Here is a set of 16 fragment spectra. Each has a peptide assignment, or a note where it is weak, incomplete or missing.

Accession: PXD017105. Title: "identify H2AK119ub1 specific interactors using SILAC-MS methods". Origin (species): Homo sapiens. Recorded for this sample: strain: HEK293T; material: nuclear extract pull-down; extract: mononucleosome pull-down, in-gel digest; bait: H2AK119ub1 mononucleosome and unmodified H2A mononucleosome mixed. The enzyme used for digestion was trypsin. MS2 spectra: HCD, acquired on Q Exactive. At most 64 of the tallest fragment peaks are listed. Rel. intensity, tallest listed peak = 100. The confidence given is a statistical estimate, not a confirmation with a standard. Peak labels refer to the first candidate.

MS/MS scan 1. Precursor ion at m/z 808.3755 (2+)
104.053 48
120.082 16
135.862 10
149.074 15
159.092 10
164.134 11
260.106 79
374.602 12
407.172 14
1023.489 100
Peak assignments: y8 (1023.489), b2 +MQ (260.106), b3 +F (407.172), immonium M (104.053), immonium F (120.082), immonium W (159.092)
Putative peptide: MQFWPASYLC[+57.0215]FR[+10.0083] (leaning)
Measured neutral mass: 1614.736 Da

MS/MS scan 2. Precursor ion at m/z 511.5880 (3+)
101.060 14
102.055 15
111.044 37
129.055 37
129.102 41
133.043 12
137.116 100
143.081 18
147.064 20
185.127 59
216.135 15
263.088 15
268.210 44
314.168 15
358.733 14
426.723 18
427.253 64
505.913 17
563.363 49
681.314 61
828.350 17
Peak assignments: y1 +R[+10.0083] (185.127), y2 +E (314.168), y3 +L (427.253), y4 +K[+8.0142] (563.363), y6^2 +C[+57.0215]E (426.723), b6 (681.314), precursor-NH3^3 (505.913), immonium E (102.055), immonium C(cam) (133.043)
Putative peptide: QR[+10.0083]AEADC[+57.0215]EK[+8.0142]LER[+10.0083] (fairly confident)
Modifications: a heavy SILAC label on R2, carbamidomethylation on C7, a heavy SILAC label on K9 and a heavy SILAC label on R12; Calculated mass: 1531.7407 Da; Error: +0.9 ppm; Measured neutral mass: 1531.742 Da

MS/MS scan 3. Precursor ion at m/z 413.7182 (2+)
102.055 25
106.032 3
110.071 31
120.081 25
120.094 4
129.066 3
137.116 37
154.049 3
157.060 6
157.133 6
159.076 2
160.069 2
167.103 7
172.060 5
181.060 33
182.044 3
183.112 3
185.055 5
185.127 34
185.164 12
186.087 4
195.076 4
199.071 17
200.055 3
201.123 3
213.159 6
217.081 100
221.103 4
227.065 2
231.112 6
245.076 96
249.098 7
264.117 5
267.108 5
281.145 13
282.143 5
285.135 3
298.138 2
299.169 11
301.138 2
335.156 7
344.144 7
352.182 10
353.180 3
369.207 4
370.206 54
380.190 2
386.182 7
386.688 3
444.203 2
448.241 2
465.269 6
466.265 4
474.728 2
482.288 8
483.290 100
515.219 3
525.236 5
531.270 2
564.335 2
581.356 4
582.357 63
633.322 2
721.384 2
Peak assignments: y1 +R[+10.0083] (185.127), y2 +N (299.169), y3 +A (370.206), y4 +L (483.290), y5 +V (582.357), b2 +DE (245.076), b3 +V (344.144), y2-NH3 (282.143), y3-NH3 (353.180), y4-NH3 (466.265), b2-H2O (227.065), a2 (217.081), VL-CO internal (185.164), AN internal (186.087), VL internal (213.159), immonium E (102.055)
Putative peptide: DEVLANR[+10.0083] (confident)
Modifications: a heavy SILAC label on R7; Calculated mass: 825.4220 Da; Error: -0.2 ppm; Measured neutral mass: 825.422 Da

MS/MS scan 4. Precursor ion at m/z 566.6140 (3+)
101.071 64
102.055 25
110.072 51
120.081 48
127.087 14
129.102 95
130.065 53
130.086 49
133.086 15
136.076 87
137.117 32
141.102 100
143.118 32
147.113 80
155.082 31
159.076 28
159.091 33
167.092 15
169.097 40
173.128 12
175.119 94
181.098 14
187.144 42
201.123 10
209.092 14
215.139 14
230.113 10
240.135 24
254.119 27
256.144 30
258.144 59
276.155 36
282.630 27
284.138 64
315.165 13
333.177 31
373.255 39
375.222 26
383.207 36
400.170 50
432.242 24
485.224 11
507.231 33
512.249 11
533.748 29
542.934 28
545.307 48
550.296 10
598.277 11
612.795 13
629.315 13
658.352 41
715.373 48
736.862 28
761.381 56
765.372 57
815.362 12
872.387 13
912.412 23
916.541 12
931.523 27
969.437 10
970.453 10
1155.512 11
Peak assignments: y1 +K (147.113), y2 +E (276.155), y3 +V (375.222), y5 +PW (658.352), y9^2 (629.315), y12^2 +SAG (736.862), y13^2 +G (765.372), y14^3 +P (542.934), b2 +AP (169.097), y1-H2O (129.102), y1-NH3 (130.086), y2-H2O (258.144), a2 (141.102), PWV internal (383.207), PGSAGH internal (507.231), PWVE internal (512.249), immonium E (102.055), immonium H (110.072), immonium Y (136.076), immonium W (159.091)
Putative peptide: APGSAGHYE[+57.0215]LPWVEK (doubtful); else APGSAGH[+57.0215]YELPWVEK (doubtful); else APGSAGHYELPWVE[+57.0215]K (doubtful)
The fragments leave the site open.
Measured neutral mass: 1696.820 Da

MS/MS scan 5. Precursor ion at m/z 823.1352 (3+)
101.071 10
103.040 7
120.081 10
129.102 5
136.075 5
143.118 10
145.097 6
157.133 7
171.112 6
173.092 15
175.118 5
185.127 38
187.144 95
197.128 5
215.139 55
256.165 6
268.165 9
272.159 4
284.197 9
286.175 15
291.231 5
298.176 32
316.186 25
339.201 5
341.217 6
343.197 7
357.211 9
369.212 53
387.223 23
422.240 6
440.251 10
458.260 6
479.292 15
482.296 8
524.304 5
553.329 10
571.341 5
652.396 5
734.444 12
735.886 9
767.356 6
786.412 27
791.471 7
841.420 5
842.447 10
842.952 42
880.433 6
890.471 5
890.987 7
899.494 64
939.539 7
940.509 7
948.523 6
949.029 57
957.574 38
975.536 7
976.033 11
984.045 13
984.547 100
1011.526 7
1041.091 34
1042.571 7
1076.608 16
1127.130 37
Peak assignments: y1 +R[+10.0083] (185.127), y4 +PIE (524.304), y6 +PL (734.444), y8 +GR[+10.0083] (957.574), y8^2 (479.292), y12^2 (735.886), y13^2 +T (786.412), y14^2 +L (842.952), y15^2 +I (899.494), y16^2 +V (949.029), y17^2 +A (984.547), y18^2 +I (1041.091), y19^2 +A (1076.608), y20^2 +T (1127.130), b2 +TL (215.139), b3 +T (316.186), b4 +A (387.223), b6 +IA (571.341), y15-NH3^2 (890.987), y16-NH3^2 (940.509), y17-H2O^2 (975.536), y17-NH3^2 (976.033), b2-H2O (197.128), b3-H2O (298.176), b4-H2O (369.212), b5-H2O (482.296), b6-H2O (553.329), b7-H2O (652.396), a2 (187.144), AV-CO internal (143.118), TA-CO internal (145.097), AV internal (171.112), TA internal (173.092), AIA internal (256.165), LTA-H2O internal (268.165), IAV internal (284.197), LTA internal (286.175), TAIA internal (357.211), immonium F (120.081)
Putative peptide: TLTAIAVILTNFHDGR[+10.0083]PLPIER[+10.0083] (confident)
Modifications: a heavy SILAC label on R16 and a heavy SILAC label on R22; Calculated mass: 2466.3862 Da; Error: -1.0 ppm; Measured neutral mass: 2466.384 Da

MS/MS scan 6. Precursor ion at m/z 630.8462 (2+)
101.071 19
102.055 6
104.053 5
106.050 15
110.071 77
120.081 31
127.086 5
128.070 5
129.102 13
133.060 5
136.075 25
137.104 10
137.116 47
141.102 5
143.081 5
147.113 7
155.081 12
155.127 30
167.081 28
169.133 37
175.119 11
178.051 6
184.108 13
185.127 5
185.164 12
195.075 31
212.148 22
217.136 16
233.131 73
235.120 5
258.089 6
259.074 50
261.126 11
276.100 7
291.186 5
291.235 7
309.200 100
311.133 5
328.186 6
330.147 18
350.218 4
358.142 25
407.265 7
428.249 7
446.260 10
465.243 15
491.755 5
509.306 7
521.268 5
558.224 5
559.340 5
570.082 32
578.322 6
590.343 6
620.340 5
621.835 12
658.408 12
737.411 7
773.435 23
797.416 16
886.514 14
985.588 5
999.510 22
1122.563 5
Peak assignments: y1 +K[+8.0142] (155.127), y2 +G (212.148), y3 +P (309.200), y4 +H (446.260), y5 +L (559.340), y6 +V (658.408), y7 +D (773.435), y8 +I (886.514), y9 +V (985.588), b2 +QM[+15.9949] (276.100), y1-H2O (137.116), y4-H2O (428.249), b2-H2O (258.089), b2-NH3 (259.074), b3-NH3 (358.142), b7-H2O (797.416), a1 (101.071), precursor-H2O^2 (621.835), PG-CO internal (127.086), PG internal (155.081), HP internal (235.120), VID internal (328.186), VLH internal (350.218), DVLH internal (465.243), immonium M (104.053), immonium H (110.071)
Putative peptide: QM[+15.9949]VIDVLHPGK[+8.0142] (confident)
Modifications: oxidation on M2 and a heavy SILAC label on K11; Calculated mass: 1259.6787 Da; Error: -0.7 ppm; Measured neutral mass: 1259.678 Da

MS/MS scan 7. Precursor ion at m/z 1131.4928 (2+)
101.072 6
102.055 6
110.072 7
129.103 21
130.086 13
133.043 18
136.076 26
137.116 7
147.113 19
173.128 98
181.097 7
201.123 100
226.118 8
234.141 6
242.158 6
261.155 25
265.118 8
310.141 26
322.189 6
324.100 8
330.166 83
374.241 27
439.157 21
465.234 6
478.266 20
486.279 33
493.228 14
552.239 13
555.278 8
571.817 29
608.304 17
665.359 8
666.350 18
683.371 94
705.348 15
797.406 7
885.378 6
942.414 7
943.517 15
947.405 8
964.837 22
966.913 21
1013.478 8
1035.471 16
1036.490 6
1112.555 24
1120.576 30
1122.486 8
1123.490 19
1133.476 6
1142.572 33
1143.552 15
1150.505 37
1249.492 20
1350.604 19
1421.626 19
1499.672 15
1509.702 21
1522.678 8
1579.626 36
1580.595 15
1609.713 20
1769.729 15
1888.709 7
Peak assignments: y1 +K (147.113), y2 +N (261.155), y3 +L (374.241), y6 +PPD (683.371), y7 +N (797.406), y9 +SE (1013.478), y10 +D[+21.9819] (1150.505), y12 +SI (1350.604), y13 +A (1421.626), y14 +T (1522.678), y15 +S (1609.713), y16 +C[+57.0215] (1769.729), y16^2 (885.378), y17^2 +Y (966.913), b2 +SL (201.123), b3 +E (330.166), b4 +Y (493.228), b11 (1249.492), b14 +SEN (1579.626), y1-H2O (129.103), y1-NH3 (130.086), y6-H2O (665.359), y6-NH3 (666.350), y10-NH3 (1133.476), a2 (173.128), a4 (465.234), precursor-H2O^2 (1122.486), PPD internal (310.141), YC[+57.0215] internal (324.100), immonium E (102.055), immonium C(cam) (133.043), immonium Y (136.076)
Putative peptide: SLEYC[+57.0215]STASIDSENPPDLNK plus a sodium ion in place of a proton (+21.982 Da), site not determined (fairly confident)
Measured neutral mass: 2260.971 Da

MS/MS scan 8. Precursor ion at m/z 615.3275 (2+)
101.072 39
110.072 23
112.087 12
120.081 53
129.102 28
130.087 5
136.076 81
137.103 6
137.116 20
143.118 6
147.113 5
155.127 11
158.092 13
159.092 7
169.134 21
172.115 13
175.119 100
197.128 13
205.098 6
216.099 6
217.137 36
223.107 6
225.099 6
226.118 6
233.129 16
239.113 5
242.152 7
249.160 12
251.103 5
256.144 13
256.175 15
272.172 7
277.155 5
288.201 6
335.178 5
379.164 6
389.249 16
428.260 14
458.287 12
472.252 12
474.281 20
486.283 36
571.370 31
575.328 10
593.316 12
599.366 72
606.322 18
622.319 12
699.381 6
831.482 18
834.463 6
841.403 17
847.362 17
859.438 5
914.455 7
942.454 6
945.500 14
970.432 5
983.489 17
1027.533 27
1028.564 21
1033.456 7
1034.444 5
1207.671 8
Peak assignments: y1 +R (175.119), y2 +I (288.201), y3 +T (389.249), b2 +YS (251.103), b3 +Q (379.164), b7 (841.403), b8 +T (942.454), y1-NH3 (158.092), y5-NH3 (622.319), y7-NH3 (834.463), a2 (223.107), a8 (914.455), precursor-H2O^2 (606.322), immonium Q (101.072), immonium R-NH3 (112.087), immonium Y (136.076)
Putative peptide: YSQLVVETIR + a sodium ion in place of a proton (+21.982 Da) (site open) (tentative); else RTC[+57.0215]LFYTIR (doubtful)
Another sequence also explains some of the peaks.
Measured neutral mass: 1228.640 Da

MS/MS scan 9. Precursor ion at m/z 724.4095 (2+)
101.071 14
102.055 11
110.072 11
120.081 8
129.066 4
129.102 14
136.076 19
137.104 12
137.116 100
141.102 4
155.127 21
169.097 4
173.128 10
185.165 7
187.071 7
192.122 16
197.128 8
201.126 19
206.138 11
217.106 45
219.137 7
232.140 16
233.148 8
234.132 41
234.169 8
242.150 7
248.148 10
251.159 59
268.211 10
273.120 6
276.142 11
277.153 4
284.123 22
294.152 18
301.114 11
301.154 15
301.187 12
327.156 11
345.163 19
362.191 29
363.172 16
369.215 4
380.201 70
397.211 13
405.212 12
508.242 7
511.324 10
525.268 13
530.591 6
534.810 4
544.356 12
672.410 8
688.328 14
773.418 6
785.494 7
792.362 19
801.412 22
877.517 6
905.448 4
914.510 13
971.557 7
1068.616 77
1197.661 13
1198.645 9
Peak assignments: y1 +K[+8.0142] (155.127), y2 +I (268.211), y4 +YL (544.356), y5 +Q (672.410), y6 +I (785.494), y8 +GE (971.557), y9 +P (1068.616), y9^2 (534.810), y10 +E (1197.661), b2 +NK[+8.0142] (251.159), b3 +E (380.201), y1-H2O (137.116), b2-H2O (233.148), b2-NH3 (234.132), b3-H2O (362.191), b3-NH3 (363.172), EPG internal (284.123), IQY internal (405.212), PGEIQ internal (525.268), PGEIQY internal (688.328), immonium Q (101.071), immonium E (102.055), immonium Y (136.076)
Putative peptide: NK[+8.0142]EPGEIQYLIK[+8.0142] (confident)
Modifications: a heavy SILAC label on K2 and a heavy SILAC label on K12; Calculated mass: 1446.8053 Da; Error: -0.6 ppm; Measured neutral mass: 1446.804 Da

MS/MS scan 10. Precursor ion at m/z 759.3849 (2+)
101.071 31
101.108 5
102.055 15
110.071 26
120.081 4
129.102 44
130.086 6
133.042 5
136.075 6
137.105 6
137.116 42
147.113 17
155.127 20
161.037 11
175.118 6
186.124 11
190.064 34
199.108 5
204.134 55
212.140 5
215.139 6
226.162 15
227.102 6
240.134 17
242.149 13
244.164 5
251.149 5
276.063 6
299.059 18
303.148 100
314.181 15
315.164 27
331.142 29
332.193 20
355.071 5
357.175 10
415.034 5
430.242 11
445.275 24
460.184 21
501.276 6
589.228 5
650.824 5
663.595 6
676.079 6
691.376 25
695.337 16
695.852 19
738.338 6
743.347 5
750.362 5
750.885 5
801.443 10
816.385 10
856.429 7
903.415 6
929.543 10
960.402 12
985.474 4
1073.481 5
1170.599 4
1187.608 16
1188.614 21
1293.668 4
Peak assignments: y1 +K (147.113), y2 +G (204.134), y3 +Q (332.193), y4 +L (445.275), y7 +NEI (801.443), y8 +K (929.543), y10 +EE (1187.608), b2 +[+57.0215]-C[+57.0215]L (331.142), b3 +E (460.184), b4 +E (589.228), b7 +KNE (960.402), b8 +I (1073.481), y1-H2O (129.102), y1-NH3 (130.086), y2-H2O (186.124), y3-H2O (314.181), y3-NH3 (315.164), y10-NH3 (1170.599), a1 (190.064), a2 (303.148), LQ internal (242.149), NEI internal (357.175), immonium Q (101.071), immonium K (101.108), immonium E (102.055), immonium C(cam) (133.042), y10 13C (1188.614)
Putative peptide: [+57.0215]-C[+57.0215]LEEKNEILQGK (leaning)
Measured neutral mass: 1516.755 Da

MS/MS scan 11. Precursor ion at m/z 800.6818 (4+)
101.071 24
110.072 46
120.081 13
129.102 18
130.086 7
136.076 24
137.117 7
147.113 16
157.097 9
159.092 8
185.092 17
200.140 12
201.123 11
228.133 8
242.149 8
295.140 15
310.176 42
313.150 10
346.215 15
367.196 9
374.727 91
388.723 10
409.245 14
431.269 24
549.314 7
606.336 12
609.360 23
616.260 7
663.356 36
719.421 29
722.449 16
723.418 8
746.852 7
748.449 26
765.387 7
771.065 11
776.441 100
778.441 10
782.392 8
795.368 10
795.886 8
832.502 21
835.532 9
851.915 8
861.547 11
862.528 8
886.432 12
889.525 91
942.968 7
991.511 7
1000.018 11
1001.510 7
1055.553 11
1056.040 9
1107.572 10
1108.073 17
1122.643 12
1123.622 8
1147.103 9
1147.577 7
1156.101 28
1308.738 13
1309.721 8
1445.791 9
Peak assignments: y1 +K (147.113), y2 +Y (310.176), y3 +V (409.245), y5 +SL (609.360), y6 +L (722.449), y7 +L (835.532), y10 +GTE (1122.643), y12 +SV (1308.738), y13 +H (1445.791), y18^2 (1000.018), y20^2 +SQ (1107.572), y21^2 +P (1156.101), y21^3 (771.065), b3 +AGL (242.149), b5 +LH[+57.0215] (549.314), b6 +N (663.356), b7 +I (776.441), b7^2 (388.723), b8 +L (889.525), y1-H2O (129.102), y1-NH3 (130.086), y18-NH3^2 (991.511), y19-NH3^2 (1055.553), y21-H2O^2 (1147.103), y21-NH3^2 (1147.577), a2 (101.071), a7 (748.449), VG internal (157.097), PS internal (185.092), NI-CO internal (200.140), LS internal (201.123), NI internal (228.133), PSQ-H2O internal (295.140), PSQ internal (313.150), PSQSTD internal (616.260), immonium H (110.072), immonium Y (136.076), y20^2 13C (1108.073)
Putative peptide: AGLLH[+57.0215]NILPSQSTDLHHSVGTELLSLVYK (leaning)
Measured neutral mass: 3198.698 Da

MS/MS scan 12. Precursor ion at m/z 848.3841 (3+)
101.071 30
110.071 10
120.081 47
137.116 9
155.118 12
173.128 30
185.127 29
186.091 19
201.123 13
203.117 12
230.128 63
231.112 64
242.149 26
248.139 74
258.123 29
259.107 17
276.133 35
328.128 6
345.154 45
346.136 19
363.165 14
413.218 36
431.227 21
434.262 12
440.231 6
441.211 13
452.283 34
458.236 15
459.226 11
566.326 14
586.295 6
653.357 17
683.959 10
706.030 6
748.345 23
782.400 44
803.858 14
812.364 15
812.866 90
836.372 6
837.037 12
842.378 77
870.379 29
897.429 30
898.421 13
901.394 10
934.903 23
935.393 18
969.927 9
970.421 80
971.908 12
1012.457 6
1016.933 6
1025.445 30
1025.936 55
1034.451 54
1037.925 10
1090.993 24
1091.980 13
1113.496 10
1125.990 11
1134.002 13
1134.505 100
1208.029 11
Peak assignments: y1 +R[+10.0083] (185.127), y2 +G (242.149), y4 +PL (452.283), y5 +N (566.326), y6 +S (653.357), y7 +E (782.400), y8 +D (897.429), y9 +D (1012.457), y10 +T (1113.496), y13^2 +R[+10.0083]ES (748.345), y14^2 +E (812.866), y15^2 +D (870.379), y16^2 +E (934.903), y17^2 +A (970.421), y18^2 +Q (1034.451), y19^2 +I (1090.993), y20^2 +S (1134.505), y21^2 +F (1208.029), b2 +QF (276.133), b3 +S (363.165), y14-H2O^2 (803.858), y18-H2O^2 (1025.445), y18-NH3^2 (1025.936), y20-NH3^2 (1125.990), b2-H2O (258.123), b2-NH3 (259.107), b3-H2O (345.154), b3-NH3 (346.136), b4-H2O (458.236), b4-NH3 (459.226), b5-H2O (586.295), b8-H2O (901.394), b18-NH3^2 (1037.925), a1 (101.071), a2 (248.139), precursor-H2O^3 (842.378), SI-CO internal (173.128), SI internal (201.123), immonium F (120.081)
Putative peptide: QFSIQAEDER[+10.0083]ESTDDESNPLGR[+10.0083] (confident)
Modifications: a heavy SILAC label on R10 and a heavy SILAC label on R22; Calculated mass: 2542.1323 Da; Error: -0.7 ppm; Measured neutral mass: 2542.130 Da

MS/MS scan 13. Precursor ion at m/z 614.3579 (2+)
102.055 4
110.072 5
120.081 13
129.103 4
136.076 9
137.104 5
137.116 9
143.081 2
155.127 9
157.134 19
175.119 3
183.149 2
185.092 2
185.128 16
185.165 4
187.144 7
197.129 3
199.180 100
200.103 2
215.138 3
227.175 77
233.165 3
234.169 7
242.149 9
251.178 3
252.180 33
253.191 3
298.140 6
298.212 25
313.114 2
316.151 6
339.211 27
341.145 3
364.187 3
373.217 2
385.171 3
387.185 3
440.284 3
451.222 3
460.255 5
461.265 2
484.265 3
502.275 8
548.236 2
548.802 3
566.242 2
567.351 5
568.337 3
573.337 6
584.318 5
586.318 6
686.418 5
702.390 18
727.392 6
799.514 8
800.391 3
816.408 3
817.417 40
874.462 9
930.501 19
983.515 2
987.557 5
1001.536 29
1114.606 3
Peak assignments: y1 +K[+8.0142] (155.127), y7 (817.417), y8 +L (930.501), y9 +A (1001.536), b2 +IL (227.175), b3 +A (298.212), y1-H2O (137.116), y7-NH3 (800.391), a2 (199.180), LA-CO internal (157.134), LA internal (185.128), immonium E (102.055), immonium F (120.081)
Putative peptide: ILALASFEVEK[+8.0142] (confident)
Modifications: a heavy SILAC label on K11; Calculated mass: 1226.7002 Da; Error: +0.9 ppm; Measured neutral mass: 1226.701 Da

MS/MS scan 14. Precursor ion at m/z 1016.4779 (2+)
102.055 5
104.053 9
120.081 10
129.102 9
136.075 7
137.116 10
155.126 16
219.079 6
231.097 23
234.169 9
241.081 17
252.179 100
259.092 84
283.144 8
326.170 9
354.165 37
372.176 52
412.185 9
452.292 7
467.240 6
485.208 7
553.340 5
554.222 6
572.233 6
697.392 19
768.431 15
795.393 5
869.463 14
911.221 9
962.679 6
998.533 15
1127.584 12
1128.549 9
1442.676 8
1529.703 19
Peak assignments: y1 +K[+8.0142] (155.126), y2 +P (252.179), y4 +SI (452.292), y5 +T (553.340), y7 +GS (697.392), y8 +A (768.431), y10 +ET (998.533), b2 +EE (259.092), b3 +L (372.176), y1-H2O (137.116), y2-H2O (234.169), b2-H2O (241.081), b3-H2O (354.165), b4-H2O (485.208), b5-H2O (572.233), a1 (102.055), a2 (231.097), MS internal (219.079), immonium M (104.053)
Putative peptide: EELMSSDLEETAGSTSIPK[+8.0142] (confident)
Modifications: a heavy SILAC label on K19; Calculated mass: 2030.9445 Da; Error: -1.6 ppm; Measured neutral mass: 2030.941 Da

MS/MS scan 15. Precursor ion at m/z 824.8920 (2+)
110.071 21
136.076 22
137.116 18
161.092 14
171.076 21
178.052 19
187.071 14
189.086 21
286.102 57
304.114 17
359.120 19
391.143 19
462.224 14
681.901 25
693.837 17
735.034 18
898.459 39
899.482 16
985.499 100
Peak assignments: y8 (898.459), y9 +S (985.499), b2 +ST (189.086), b3 +D (304.114), b4 +S (391.143), y1-H2O (137.116), b2-H2O (171.076), b3-H2O (286.102), a2 (161.092)
Putative peptide: STDSSSVSGSLQQETK[+8.0142] (fairly confident)
Modifications: a heavy SILAC label on K16; Calculated mass: 1647.7679 Da; Error: +0.9 ppm; Measured neutral mass: 1647.769 Da

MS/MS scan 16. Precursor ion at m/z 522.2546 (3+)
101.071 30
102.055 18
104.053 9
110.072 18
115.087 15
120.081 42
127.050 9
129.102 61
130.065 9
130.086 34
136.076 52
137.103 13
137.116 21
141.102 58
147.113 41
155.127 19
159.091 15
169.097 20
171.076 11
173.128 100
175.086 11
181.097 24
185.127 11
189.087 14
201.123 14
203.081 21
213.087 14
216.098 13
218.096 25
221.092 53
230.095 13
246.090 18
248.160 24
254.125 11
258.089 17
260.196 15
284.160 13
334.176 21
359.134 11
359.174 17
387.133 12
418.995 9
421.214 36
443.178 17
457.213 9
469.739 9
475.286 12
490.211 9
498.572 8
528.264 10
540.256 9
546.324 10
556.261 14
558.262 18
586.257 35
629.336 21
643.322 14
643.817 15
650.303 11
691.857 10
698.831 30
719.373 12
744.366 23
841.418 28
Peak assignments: y1 +K (147.113), y2 +T (248.160), y5 +D[+57.0215]WL (719.373), y9^2 (650.303), y10^2 +P (698.831), y11^3 +P (498.572), b2 +AP (169.097), y1-H2O (129.102), y1-NH3 (130.086), a2 (141.102), PC[+57.0215]E internal (387.133), immonium E (102.055), immonium Y (136.076), immonium W (159.091)
Putative peptide: APPC[+57.0215]EYKD[+57.0215]WLTK (doubtful)
Measured neutral mass: 1563.742 Da